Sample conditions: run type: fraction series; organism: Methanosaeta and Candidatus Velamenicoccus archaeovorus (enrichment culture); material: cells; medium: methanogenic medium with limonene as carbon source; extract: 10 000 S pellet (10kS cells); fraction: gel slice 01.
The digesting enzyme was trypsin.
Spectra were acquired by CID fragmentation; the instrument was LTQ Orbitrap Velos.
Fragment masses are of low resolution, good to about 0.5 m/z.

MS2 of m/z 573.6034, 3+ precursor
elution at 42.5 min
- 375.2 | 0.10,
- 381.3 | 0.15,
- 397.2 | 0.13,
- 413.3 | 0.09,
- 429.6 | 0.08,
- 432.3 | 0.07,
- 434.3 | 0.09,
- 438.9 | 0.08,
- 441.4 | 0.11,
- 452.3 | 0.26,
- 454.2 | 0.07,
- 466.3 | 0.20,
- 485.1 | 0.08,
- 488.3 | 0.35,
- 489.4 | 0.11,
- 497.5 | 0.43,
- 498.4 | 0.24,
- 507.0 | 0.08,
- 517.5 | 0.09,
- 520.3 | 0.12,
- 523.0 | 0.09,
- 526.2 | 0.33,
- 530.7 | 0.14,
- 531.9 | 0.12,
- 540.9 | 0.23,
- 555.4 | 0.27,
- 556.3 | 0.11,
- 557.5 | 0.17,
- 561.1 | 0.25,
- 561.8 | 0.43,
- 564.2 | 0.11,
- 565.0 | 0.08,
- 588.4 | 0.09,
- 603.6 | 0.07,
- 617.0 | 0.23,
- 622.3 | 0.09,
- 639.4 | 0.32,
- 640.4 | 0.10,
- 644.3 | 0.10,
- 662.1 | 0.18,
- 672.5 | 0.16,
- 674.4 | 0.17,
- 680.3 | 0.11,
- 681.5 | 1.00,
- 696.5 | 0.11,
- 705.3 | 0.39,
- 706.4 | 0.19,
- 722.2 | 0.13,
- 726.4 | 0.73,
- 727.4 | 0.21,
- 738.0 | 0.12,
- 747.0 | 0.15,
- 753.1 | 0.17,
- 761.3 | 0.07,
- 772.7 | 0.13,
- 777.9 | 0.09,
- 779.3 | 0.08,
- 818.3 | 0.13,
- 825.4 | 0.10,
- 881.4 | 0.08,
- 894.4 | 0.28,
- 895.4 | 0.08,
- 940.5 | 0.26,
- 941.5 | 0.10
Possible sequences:
1) SSDTSTTVDVSLESYK (confidence 99%)
PTMs: none
Molecular formula: C71H115N17O32
Theoretical neutral mass: 1717.7894 Da
Error: -0.6 ppm
Cleavages seen: 8 of 15
Precursor neutral mass: 1717.788 Da
Matched peaks:
- 375.2 | 0.10 = unknown,
- 381.3 | 0.15 = unknown,
- 397.2 | 0.13 = y3,
- 413.3 | 0.09 = unknown,
- 429.6 | 0.08 = unknown,
- 432.3 | 0.07 = unknown,
- 434.3 | 0.09 = unknown,
- 438.9 | 0.08 = b9-H2O^2+,
- 441.4 | 0.11 = unknown,
- 452.3 | 0.26 = unknown,
- 454.2 | 0.07 = unknown,
- 466.3 | 0.20 = unknown,
- 485.1 | 0.08 = unknown,
- 488.3 | 0.35 = b10-H2O^2+,
- 489.4 | 0.11 = unknown,
- 497.5 | 0.43 = b10^2+,
- 498.4 | 0.24 = unknown,
- 507.0 | 0.08 = unknown,
- 517.5 | 0.09 = unknown,
- 520.3 | 0.12 = y9^2+,
- 523.0 | 0.09 = unknown,
- 526.2 | 0.33 = y4,
- 530.7 | 0.14 = unknown,
- 531.9 | 0.12 = unknown,
- 540.9 | 0.23 = b11^2+,
- 555.4 | 0.27 = unknown,
- 556.3 | 0.11 = unknown,
- 557.5 | 0.17 = unknown,
- 561.1 | 0.25 = unknown,
- 561.8 | 0.43 = y10-H2O^2+,
- 564.2 | 0.11 = unknown,
- 565.0 | 0.08 = unknown,
- 588.4 | 0.09 = unknown,
- 603.6 | 0.07 = unknown,
- 617.0 | 0.23 = unknown,
- 622.3 | 0.09 = y5-NH3,
- 639.4 | 0.32 = y5,
- 640.4 | 0.10 = y5 isotope,
- 644.3 | 0.10 = unknown,
- 662.1 | 0.18 = unknown,
- 672.5 | 0.16 = unknown,
- 674.4 | 0.17 = unknown,
- 680.3 | 0.11 = b7,
- 681.5 | 1.00 = unknown,
- 696.5 | 0.11 = unknown,
- 705.3 | 0.39 = b14^2+,
- 706.4 | 0.19 = unknown,
- 722.2 | 0.13 = unknown,
- 726.4 | 0.73 = y6,
- 727.4 | 0.21 = y6 isotope,
- 738.0 | 0.12 = unknown,
- 747.0 | 0.15 = unknown,
- 753.1 | 0.17 = unknown,
- 761.3 | 0.07 = b8-H2O,
- 772.7 | 0.13 = unknown,
- 777.9 | 0.09 = unknown,
- 779.3 | 0.08 = b8,
- 818.3 | 0.13 = unknown,
- 825.4 | 0.10 = y7,
- 881.4 | 0.08 = unknown,
- 894.4 | 0.28 = b9,
- 895.4 | 0.08 = b9 isotope,
- 940.5 | 0.26 = y8,
- 941.5 | 0.10 = y8 isotope